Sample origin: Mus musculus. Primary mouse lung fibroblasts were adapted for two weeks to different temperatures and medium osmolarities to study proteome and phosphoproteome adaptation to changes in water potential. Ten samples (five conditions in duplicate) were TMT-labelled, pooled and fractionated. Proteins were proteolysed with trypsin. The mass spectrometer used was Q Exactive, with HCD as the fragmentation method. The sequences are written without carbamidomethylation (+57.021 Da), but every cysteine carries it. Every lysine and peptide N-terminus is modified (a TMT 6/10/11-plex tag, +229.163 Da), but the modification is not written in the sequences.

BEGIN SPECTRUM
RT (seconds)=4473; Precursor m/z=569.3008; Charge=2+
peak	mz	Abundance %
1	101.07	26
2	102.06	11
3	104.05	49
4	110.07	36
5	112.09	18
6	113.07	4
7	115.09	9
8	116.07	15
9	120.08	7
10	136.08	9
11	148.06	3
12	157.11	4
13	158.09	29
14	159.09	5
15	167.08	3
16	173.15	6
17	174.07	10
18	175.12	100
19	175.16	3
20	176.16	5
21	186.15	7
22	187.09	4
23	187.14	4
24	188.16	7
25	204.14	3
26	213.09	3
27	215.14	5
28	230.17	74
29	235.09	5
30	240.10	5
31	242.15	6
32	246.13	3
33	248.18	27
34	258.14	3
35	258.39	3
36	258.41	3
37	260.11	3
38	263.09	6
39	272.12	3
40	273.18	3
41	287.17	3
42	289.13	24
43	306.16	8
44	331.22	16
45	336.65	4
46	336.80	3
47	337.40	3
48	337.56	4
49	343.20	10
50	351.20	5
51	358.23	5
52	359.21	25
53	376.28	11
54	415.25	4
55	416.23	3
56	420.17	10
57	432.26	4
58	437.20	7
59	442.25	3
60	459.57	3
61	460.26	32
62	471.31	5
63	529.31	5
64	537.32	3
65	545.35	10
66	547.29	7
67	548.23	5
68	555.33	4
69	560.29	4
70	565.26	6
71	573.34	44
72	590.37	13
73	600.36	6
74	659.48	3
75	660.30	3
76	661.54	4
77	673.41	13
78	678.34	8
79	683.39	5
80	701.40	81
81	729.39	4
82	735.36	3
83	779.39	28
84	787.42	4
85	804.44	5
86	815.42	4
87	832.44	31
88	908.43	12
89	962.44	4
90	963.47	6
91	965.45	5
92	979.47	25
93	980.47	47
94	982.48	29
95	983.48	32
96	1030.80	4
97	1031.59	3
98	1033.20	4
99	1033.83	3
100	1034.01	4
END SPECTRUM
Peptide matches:
#1 ETLQMMR (confidence 0.99)
Calculated mass: 1136.5885 Da | Error: -1.3 ppm | Matched intensity: 60% | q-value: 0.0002 | Taxon: Mus musculus | Observed mass: 1136.587 Da | Order taken from the database: none
Fragment annotation:
ion	m/z
Q immonium	101.07
E immonium	102.06
M immonium	104.05
R-NH3 immonium	112.09
y_1-H2O	157.11
y_1-NH3	158.09
y_1	175.12
internal TL-CO	187.14
internal TL	215.14
intact tag	230.17
internal MM-CO	235.09
internal LQ	242.15
internal QM	260.11
internal MM	263.09
y_2-NH3	289.13
y_2	306.16
a_1	331.22
internal TLQ	343.20
b_1	359.21
y_3-NH3	420.17
a_2	432.26
y_3	437.20
b_2-H2O	442.25
b_2	460.26
a_3	545.35
y_4-NH3	548.23
b_3-H2O	555.33
precursor-H2O 2+	560.29
y_4	565.26
b_3	573.34
a_4	673.41
y_5	678.34
b_4-H2O	683.39
b_4	701.40
y_6	779.39
a_5	804.44
b_5-NH3	815.42
b_5	832.44